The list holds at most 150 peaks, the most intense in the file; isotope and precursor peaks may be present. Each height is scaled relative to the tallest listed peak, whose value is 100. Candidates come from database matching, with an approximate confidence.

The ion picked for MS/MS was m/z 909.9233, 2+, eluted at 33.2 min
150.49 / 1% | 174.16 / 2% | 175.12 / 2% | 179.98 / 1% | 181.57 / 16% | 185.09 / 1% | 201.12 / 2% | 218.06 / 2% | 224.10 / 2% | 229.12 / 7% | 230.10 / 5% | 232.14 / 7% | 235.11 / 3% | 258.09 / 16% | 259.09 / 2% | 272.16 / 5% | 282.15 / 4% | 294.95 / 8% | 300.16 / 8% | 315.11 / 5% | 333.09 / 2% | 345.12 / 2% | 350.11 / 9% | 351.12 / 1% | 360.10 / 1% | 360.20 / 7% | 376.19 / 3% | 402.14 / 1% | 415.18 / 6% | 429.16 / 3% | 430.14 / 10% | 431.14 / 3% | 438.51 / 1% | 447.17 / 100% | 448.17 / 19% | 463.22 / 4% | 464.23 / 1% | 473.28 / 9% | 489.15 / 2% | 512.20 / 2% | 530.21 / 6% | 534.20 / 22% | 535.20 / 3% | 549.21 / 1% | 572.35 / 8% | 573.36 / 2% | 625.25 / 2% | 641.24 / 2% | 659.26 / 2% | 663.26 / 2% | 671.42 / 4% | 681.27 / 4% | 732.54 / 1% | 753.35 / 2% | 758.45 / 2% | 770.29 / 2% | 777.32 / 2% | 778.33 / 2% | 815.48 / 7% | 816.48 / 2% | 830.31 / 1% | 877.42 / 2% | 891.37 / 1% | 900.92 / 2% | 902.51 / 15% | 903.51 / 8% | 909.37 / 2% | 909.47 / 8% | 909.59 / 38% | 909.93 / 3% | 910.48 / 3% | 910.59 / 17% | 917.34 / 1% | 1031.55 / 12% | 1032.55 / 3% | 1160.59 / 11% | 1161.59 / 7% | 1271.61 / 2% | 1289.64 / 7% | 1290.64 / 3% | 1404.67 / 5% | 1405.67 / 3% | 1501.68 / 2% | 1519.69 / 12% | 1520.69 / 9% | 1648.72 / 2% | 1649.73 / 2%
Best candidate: K[Acetyl]EDDEEESGSVVLQGR
Confidence in the match: 0.98
Monoisotopic mass: 1817.8279 Da
Precursor error: +2.3 ppm
Share of listed intensity explained: 36%
Protein match: Pre-mRNA-splicing factor RSE1 (RSE1, Q04693)
Residues: 1269-1284
Precursor neutral mass: 1817.832 Da
Peak identities: 175.12 = y(1), 232.14 = y(2), 360.20 = y(3), 473.28 = y(4), 572.35 = y(5), 671.42 = y(6), 758.45 = y(7), 815.48 = y(8), 902.51 = y(9), 1031.55 = y(10), 1160.59 = y(11), 1289.64 = y(12), 1404.67 = y(13), 1519.69 = y(14), 1648.72 = y(15), 300.16 = b(2), 415.18 = b(3), 530.21 = b(4), 659.26 = b(5), 917.34 = b(7), 1501.68 = y(14)-H2O, 282.15 = b(2)-H2O, 512.20 = b(4)-H2O, 641.24 = b(5)-H2O, 770.29 = b(6)-H2O, 272.16 = a(2), 900.92 = precursor-H2O++, 489.15 = internal-EDDE, 573.36 = y(5) iso1, 816.48 = y(8) iso1, 903.51 = y(9) iso1, 1032.55 = y(10) iso1, 1161.59 = y(11) iso1, 1290.64 = y(12) iso1, 1405.67 = y(13) iso1, 1520.69 = y(14) iso1, 1649.73 = y(15) iso1

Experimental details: Sample species: Saccharomyces cerevisiae. Sample conditions: material: cells; medium: medium lacking leucine and uracil. The proteins had been digested by trypsin. Instrument = Orbitrap Eclipse; fragmentation = HCD.